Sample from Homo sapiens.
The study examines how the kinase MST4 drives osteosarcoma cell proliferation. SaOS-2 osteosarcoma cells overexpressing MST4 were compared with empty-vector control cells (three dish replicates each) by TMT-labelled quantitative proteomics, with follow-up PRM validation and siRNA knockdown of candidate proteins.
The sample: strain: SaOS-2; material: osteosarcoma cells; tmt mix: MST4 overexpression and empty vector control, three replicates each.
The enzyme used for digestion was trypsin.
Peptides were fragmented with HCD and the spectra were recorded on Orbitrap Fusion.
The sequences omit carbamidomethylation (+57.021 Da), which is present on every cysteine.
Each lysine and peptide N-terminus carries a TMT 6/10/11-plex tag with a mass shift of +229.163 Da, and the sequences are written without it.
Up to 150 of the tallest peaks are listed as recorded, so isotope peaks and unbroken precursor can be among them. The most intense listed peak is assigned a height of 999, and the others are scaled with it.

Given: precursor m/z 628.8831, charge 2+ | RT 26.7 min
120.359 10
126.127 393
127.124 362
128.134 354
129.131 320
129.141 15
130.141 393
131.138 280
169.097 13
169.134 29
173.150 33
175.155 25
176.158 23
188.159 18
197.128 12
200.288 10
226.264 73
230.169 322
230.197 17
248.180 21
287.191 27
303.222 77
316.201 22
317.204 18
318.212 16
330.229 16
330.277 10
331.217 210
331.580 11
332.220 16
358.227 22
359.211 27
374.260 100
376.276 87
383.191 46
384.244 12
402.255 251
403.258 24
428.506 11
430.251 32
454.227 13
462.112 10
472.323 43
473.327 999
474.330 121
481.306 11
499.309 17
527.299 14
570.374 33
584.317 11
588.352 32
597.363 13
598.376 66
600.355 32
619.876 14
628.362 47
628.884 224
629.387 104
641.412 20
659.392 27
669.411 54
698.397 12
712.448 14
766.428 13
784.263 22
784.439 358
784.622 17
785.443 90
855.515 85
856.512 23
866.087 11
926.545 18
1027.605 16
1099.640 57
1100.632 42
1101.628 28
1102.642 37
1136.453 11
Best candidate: TAPVADPK (prob. 99%)
Calculated monoisotopic mass: 1255.7542 Da
Explained intensity: 85%
Backbone bonds with an ion: 7 of 7
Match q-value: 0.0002
Fragment ions: 376.28: y1; 473.33: y2; 588.35: y3; 659.39: y4; 855.52: y6; 926.55: y7; 331.22: b1; 402.26: b2; 499.31: b3; 598.38: b4; 669.41: b5; 784.44: b6; 384.24: b2-H2O; 766.43: b6-H2O; 303.22: a1; 374.26: a2; 619.88: parent-H2O(2+); 628.88: parent(2+); 169.10: internal-AP; 169.13: internal-PV-CO; 197.13: internal-PV; 383.19: internal-PVAD; 230.17: tag ion; 126.13: tag reporter; 127.12: tag reporter; 128.13: tag reporter; 129.13: tag reporter; 129.14: tag reporter; 130.14: tag reporter; 131.14: tag reporter; 332.22: b1+i; 403.26: b2+i; 474.33: y2+i; 629.39: parent(2+)+i; 785.44: b6+i; 856.51: y6+i